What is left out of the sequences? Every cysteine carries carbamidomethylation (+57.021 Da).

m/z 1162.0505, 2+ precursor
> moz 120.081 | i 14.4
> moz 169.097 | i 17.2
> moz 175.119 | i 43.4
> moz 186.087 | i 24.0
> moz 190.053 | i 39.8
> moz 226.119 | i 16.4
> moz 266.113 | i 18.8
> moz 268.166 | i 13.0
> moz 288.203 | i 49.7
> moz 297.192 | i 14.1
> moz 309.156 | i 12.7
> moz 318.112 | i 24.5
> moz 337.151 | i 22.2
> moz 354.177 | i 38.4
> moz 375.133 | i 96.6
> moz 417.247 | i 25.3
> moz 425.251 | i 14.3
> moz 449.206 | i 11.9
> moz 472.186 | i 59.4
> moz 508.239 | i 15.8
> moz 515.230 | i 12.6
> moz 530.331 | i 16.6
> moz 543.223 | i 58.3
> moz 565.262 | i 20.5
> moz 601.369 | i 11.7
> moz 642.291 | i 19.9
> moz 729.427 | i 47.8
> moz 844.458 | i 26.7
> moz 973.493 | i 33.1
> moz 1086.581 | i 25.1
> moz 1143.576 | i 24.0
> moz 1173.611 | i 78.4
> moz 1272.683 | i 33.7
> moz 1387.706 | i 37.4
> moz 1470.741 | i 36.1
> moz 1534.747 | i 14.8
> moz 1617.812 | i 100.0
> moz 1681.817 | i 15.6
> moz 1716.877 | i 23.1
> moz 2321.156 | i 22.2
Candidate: [+42.0106]-M[+15.9949]QGPAVFM[+15.9949]DVSLEDQALELR, near certain
Monoisotopic mass: 2322.0872 Da
Precursor mass error: -0.3 ppm
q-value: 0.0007
Source protein: Eukaryotic translation initiation factor 3 subunit M (LOC118263919, A0A2H1VD71)
Order not shown by the fragments: none
Annotated peaks: y14-CH4SO (1617.812), b3 (375.133), y10 (1173.611), b4 (472.186), b5 (543.223), y2 (288.203), y6 (729.427), y1 (175.119), b1 (190.053), internal QGPA (354.177), y12 (1387.706), y13-CH4SO (1470.741), y11 (1272.683), y8 (973.493), y7 (844.458), y3 (417.247), y9 (1086.581), b2 (318.112), internal QG (186.087), y15-CH4SO (1716.877), b6 (642.291), internal PA (169.097), y4 (530.331), internal GPA (226.119), y14 (1681.817), y13 (1534.747), imm(F) (120.081), internal PAV (268.166), a5 (515.230), y5 (601.369)

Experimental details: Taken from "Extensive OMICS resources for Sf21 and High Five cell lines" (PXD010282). The study's record names Spodoptera frugiperda and Trichoplusia ni. Recorded for this sample: strain: Sf21; material: cells; extract: tryptic peptides, high pH reversed-phase prefractionated; method: MaxQuant Andromeda peak list, HCD FTMS. Protease used: trypsin. Multiply charged fragments may be listed at their singly charged m/z, since the data were charge-deconvoluted.